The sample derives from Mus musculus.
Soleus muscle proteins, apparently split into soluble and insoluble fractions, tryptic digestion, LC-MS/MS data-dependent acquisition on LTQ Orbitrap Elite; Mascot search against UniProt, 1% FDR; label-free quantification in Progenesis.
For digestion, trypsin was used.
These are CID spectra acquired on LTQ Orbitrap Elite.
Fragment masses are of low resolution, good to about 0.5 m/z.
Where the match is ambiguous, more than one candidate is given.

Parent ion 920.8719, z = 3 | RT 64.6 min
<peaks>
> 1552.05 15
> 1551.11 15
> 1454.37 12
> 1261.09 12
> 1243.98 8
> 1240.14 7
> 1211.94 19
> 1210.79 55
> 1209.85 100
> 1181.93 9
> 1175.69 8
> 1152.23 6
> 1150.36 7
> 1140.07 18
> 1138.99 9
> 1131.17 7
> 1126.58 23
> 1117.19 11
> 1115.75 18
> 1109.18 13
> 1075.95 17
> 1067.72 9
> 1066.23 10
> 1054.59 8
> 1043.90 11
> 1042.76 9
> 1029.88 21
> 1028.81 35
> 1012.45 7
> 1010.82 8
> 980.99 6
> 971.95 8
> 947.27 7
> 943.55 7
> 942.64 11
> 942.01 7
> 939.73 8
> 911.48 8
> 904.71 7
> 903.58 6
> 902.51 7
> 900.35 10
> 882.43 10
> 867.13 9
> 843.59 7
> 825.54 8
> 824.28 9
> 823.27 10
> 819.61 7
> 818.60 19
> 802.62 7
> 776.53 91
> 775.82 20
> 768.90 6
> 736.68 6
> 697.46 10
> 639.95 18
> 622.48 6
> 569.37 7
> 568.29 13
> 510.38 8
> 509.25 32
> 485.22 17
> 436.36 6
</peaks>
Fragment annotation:
509.25 y4
818.60 y7 +PVI
1028.81 y9 +PL
1115.75 y10 +S
1551.11 y14
867.13 b16 2+
971.95 b18 2+ +PL
1126.58 b21 2+ +PVI
802.62 y15-H2O 2+
947.27 y18-H2O 2+
1243.98 b23 2+ or y11
819.61 y7 isotope
1029.88 y9 isotope
1552.05 y14 isotope
Hits:
- SK(+58.01)RPIPISTTAPPIQSPLPVIPHQK 35%
- other 65%